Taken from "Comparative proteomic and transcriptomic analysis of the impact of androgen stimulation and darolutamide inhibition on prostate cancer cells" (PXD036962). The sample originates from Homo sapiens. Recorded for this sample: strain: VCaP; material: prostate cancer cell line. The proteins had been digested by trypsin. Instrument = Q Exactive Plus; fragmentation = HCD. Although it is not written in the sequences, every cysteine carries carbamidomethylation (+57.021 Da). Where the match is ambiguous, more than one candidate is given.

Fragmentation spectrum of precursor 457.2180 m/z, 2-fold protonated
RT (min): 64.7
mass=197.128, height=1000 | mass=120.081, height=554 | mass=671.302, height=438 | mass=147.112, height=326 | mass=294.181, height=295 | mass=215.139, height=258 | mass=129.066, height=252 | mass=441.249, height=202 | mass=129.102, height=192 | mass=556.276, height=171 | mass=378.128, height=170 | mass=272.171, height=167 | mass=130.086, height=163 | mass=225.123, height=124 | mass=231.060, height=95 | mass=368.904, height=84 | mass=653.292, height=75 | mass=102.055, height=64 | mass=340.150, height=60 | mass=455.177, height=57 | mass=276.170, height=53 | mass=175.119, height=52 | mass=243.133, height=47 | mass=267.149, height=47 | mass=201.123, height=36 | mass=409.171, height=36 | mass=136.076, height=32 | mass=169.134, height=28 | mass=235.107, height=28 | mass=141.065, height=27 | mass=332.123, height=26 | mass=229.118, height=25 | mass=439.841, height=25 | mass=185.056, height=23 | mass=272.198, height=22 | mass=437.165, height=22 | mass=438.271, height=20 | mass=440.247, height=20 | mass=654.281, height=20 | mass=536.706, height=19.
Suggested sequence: EIDDFFK (prob. 99%)
Mods: none; Elemental formula: C43H60N8O14; Precursor error: -1.6 ppm; Explained intensity: 64%; Protein match: Ubiquitin-protein ligase E3B (UBE3B, Q7Z3V4); Taxon: Homo sapiens; Neutral mass: 912.421 Da
Assignments: {"120.08": "imm(F)", "671.30": "y5", "147.11": "y1", "294.18": "y2", "215.14": "a2", "441.25": "y3", "129.10": "y1-H2O", "556.28": "y4", "378.13": "internal DDF", "130.09": "y1-NH3", "225.12": "b2-H2O", "231.06": "internal DD", "653.29": "y5-H2O", "102.06": "a1", "340.15": "b3-H2O", "455.18": "b4-H2O", "276.17": "y2-H2O", "243.13": "b2", "201.12": "internal ID-CO", "229.12": "internal ID", "654.28": "y5-NH3"}